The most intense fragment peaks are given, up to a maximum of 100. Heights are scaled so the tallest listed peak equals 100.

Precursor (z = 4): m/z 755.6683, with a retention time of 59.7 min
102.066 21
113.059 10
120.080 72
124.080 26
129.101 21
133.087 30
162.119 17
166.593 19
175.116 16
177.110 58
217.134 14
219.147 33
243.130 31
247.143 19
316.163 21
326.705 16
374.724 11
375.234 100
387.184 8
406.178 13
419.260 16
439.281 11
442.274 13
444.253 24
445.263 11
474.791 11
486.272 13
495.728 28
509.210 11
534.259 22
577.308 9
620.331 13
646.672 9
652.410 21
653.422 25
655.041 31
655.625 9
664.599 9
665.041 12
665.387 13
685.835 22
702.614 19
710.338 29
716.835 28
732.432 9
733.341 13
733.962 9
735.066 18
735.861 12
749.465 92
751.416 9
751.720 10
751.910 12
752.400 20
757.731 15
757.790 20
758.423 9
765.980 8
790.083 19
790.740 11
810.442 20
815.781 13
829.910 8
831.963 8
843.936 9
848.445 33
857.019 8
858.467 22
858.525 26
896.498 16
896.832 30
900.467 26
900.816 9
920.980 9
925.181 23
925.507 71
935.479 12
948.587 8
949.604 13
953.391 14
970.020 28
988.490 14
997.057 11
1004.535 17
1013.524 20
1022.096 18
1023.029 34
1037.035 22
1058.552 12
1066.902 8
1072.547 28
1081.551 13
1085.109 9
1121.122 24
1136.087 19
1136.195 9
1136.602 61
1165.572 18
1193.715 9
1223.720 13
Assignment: FVSLEGFAQPVAIFLGIPFAKPPLGPLR, carrying a potassium ion in place of a proton (+37.956 Da) at an undetermined site (confidence 40%); another sequence or form (confidence 60%)
Neutral mass: 3018.644 Da
Peak labels: 120.08: imm(F), 175.12: y1+, 219.15: a2+, 247.14: b2+, 316.16: b3-H2O+, 326.71: y6++, 375.23: y7++, 439.28: y8++, 442.27: y4+, 444.25: internal PFAK, 474.79: y9++, 652.41: y6+, 732.43: y7-NH3+, 749.47: y7+, 751.42: p-NH3++++, 858.47: y24+++, 925.18: y26+++, 925.51: y26+++ iso1, 948.59: y9+, 1136.09: b21++

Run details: The biological source of the sample is Homo sapiens. Sample conditions: strain: HepaRG; material: differentiated HepaRG cells. Enzyme used for proteolysis: trypsin. Measured on 6550 iFunnel Q-TOF LC/MS.